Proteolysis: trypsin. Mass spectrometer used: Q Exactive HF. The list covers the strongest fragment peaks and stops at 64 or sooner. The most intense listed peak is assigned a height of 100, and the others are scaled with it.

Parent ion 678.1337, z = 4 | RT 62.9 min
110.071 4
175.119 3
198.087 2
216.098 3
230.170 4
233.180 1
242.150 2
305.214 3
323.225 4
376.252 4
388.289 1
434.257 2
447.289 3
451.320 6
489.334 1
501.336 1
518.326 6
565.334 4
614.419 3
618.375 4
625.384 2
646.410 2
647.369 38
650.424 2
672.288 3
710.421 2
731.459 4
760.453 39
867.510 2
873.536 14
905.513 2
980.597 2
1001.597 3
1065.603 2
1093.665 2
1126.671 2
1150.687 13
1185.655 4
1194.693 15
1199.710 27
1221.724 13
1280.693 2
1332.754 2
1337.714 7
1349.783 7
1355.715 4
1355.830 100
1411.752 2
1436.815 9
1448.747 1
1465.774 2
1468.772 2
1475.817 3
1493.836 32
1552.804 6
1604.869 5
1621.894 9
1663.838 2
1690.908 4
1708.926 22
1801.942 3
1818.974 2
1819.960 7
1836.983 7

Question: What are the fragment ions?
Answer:
y1 +R	175.119
y7	1093.665
y8 +G	1150.687
y9 +A	1221.724
y10 +Q	1349.783
y11 +S	1436.815
y12 +G	1493.836
y13 +Q	1621.894
y14 +S	1708.926
y15 +Q	1836.983
b1 +(tmtpro)-A	376.252
b2 +A	447.289
b3 +A	518.326
b4 +E	647.369
b5 +L	760.453
b6 +L	873.536
b7 +Q	1001.597
y10-NH3	1332.754
y12-H2O	1475.817
y13-NH3	1604.869
y14-H2O	1690.908
y15-H2O	1818.974
y15-NH3	1819.960
int. QS-H2O	198.087
int. QS	216.098
int. LQ	242.150
intact tag	305.214

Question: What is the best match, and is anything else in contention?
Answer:
1. (tmtpro)-AAAELLQSQGSQAGGSQTLK(tmtpro)R - high

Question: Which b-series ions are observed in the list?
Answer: b1, b2, b3, b4, b5, b6 and b7.

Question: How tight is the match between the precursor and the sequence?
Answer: Error in ppm: -0.3 (calculated m/z 678.1339).

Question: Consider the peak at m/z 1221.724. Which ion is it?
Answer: m/z: 1221.724 | Ion: y9 | Description: the last 9 residues (AGGSQTLKR), charge 1+